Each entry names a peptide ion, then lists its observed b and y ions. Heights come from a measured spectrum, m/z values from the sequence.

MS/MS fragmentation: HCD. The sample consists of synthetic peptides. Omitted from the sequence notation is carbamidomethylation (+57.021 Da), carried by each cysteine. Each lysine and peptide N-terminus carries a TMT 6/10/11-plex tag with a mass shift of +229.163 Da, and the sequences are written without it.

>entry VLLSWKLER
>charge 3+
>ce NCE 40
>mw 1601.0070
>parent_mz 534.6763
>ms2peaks
175.119(10000) = y1; 304.162(600) = y2; 329.239(4700) = b1; 387.755(300) = y4++;
417.246(800) = y3; 442.323(4700) = b2; 480.795(400) = y5++; 524.311(1000) = y6++;
555.407(2900) = b3; 580.853(1200) = y7++; 593.392(6001) = b6++; 637.395(3401) = y8++;
642.439(2700) = b4; 649.934(1600) = b7++; 714.455(3501) = b8++; 774.503(500) = y4;
828.518(600) = b5; 960.583(600) = y5; 1047.615(1801) = y6; 1160.699(1000) = y7;
1273.783(1600) = y8
$$$$

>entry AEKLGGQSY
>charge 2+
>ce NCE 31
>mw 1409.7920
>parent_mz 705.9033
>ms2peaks
182.081(300) = y1; 269.113(600) = y2; 301.207(1300) = b1; 430.250(1700) = b2;
450.800(2500) = b4++; 479.310(1899) = b5++; 507.821(2100) = b6++; 511.215(100) = y5;
571.850(10000) = b7++; 615.366(7900) = b8++; 787.508(700) = b3; 900.592(400) = b4;
957.613(300) = b5; 981.557(1300) = y7; 1014.635(400) = b6; 1110.599(1100) = y8;
1142.693(300) = b7
$$$$

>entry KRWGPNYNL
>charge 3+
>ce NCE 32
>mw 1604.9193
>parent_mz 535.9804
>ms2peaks
132.102(3334) = y1; 246.145(2144) = y2; 294.218(238) = b1++; 372.268(714) = b2++;
465.308(476) = b3++; 493.819(714) = b4++; 542.345(476) = b5++; 599.366(9047) = b6++;
620.304(238) = y5; 680.898(6907) = b7++; 737.920(10000) = b8++
$$$$

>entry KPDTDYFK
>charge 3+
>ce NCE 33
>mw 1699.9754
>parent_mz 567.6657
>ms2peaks
294.218(2500) = b1++; 342.744(100) = b2++; 376.276(1300) = y1; 400.258(10000) = b3++;
450.781(400) = b4++; 508.295(7202) = b5++; 523.344(1200) = y2; 557.785(500) = y7++;
587.428(1100) = b1; 589.827(1000) = b6++; 663.361(600) = b7++; 686.407(2900) = y3;
799.508(200) = b3; 801.434(400) = y4; 902.482(2000) = y5; 1015.582(200) = b5;
1017.509(100) = y6; 1114.562(1100) = y7
$$$$

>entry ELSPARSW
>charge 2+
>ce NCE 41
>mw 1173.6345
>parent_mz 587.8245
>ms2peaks
205.097(2000) = y1; 292.129(1600) = y2; 359.213(4900) = b1; 442.264(2000) = b6++;
448.230(500) = y3; 472.297(4600) = b2; 485.780(700) = b7++; 519.267(400) = y4;
559.329(10000) = b3; 616.320(1700) = y5; 703.352(1899) = y6; 727.419(3000) = b5;
816.436(4600) = y7
$$$$

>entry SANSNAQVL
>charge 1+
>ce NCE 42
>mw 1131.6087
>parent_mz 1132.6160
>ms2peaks
132.102(200) = y1; 231.170(200) = y2; 317.202(10000) = b1; 388.239(6499) = b2;
502.282(8599) = b3; 589.314(5200) = b4; 703.357(10000) = b5; 774.394(4099) = b6;
902.453(1500) = b7
$$$$

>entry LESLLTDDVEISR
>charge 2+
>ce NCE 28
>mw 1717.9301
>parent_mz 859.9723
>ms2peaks
175.119(2300) = y1; 262.151(800) = y2; 343.254(4099) = b1; 375.235(3501) = y3;
472.297(4600) = b2; 504.278(400) = y4; 559.329(1700) = b3; 603.346(10000) = y5;
672.413(2300) = b4; 718.373(5298) = y6; 785.497(3401) = b5; 833.400(1000) = y7;
886.545(1000) = b6; 934.448(2100) = y8; 1001.572(3701) = b7; 1047.532(1500) = y9;
1116.599(5098) = b8; 1160.616(700) = y10; 1215.667(500) = b9; 1247.648(1700) = y11;
1344.710(1500) = b10; 1376.690(1400) = y12; 1457.794(400) = b11; 1544.826(300) = b12
$$$$

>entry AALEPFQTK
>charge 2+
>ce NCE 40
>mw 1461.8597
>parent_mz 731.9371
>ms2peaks
301.207(6099) = b1; 372.244(10000) = b2; 376.276(3701) = y1; 425.255(100) = y5++;
477.323(3101) = y2; 485.328(5698) = b3; 605.382(1700) = y3; 614.371(6499) = b4;
711.424(500) = b5; 752.450(700) = y4; 849.503(4199) = y5; 858.492(400) = b6;
978.546(400) = y6; 986.551(300) = b7; 1091.630(200) = y7; 1162.667(200) = y8
$$$$

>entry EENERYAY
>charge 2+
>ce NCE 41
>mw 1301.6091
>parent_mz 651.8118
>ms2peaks
182.081(4778) = y1; 253.118(3777) = y2; 359.213(4666) = b1; 444.225(5332) = b5++;
488.255(7222) = b2; 525.756(1333) = b6++; 572.283(4221) = y4; 602.298(10000) = b3;
701.325(1555) = y5; 731.341(9775) = b4; 815.368(3000) = y6; 944.411(3555) = y7
$$$$

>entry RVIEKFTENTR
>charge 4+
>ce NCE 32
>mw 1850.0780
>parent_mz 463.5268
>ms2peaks
175.119(10000) = y1; 193.639(2700) = b1++; 276.167(1300) = y2; 299.716(900) = b3++;
364.237(2300) = b4++; 386.271(1300) = b1; 390.210(5898) = y3; 411.269(2700) = b6+++;
444.952(2900) = b7+++; 487.966(9600) = b8+++; 489.279(2300) = y10+++; 519.252(6499) = y4;
525.980(9302) = b9+++; 559.663(9702) = b10+++; 562.817(7900) = y7++; 620.300(8901) = y5;
627.338(5200) = y8++; 683.880(3401) = y9++; 731.445(1600) = b8++; 733.414(2300) = y10++;
767.368(4700) = y6; 788.467(1801) = b9++
$$$$

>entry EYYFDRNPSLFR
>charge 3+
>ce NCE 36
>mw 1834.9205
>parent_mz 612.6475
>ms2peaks
175.119(8159) = y1; 310.182(1316) = y5++; 322.187(1053) = y2; 359.213(2632) = b1;
435.271(789) = y3; 445.254(10000) = y7++; 502.767(263) = y8++; 522.276(5000) = b2;
552.272(3420) = b6++; 576.301(526) = y9++; 609.293(3157) = b7++; 619.356(8945) = y5;
657.833(789) = y10++; 685.339(6055) = b3; 701.335(6055) = b9++; 733.399(4211) = y6;
739.365(2896) = y11++; 757.878(3948) = b10++; 831.412(3157) = b11++; 832.408(3948) = b4;
889.500(263) = y7; 947.435(5264) = b5; 1103.536(263) = b6
$$$$

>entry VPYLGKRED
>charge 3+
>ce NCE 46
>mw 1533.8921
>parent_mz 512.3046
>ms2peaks
134.045(200) = y1; 329.239(10000) = b1; 419.188(400) = y3; 426.291(900) = b2;
473.780(300) = y6++; 589.355(3301) = b3; 603.838(2900) = y8++; 702.439(300) = b4;
759.460(400) = b5; 833.468(500) = y5; 946.552(600) = y6; 1109.615(700) = y7;
1206.668(800) = y8
$$$$

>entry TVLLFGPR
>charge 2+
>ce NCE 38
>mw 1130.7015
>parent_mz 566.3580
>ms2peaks
175.119(2100) = y1; 272.172(1000) = y2; 329.193(1400) = y3; 331.218(3201) = b1;
430.286(4299) = b2; 476.262(1400) = y4; 543.370(8599) = b3; 589.346(1500) = y5;
656.454(10000) = b4; 702.430(2400) = y6; 801.498(3301) = y7; 803.523(3899) = b5;
860.544(3799) = b6
$$$$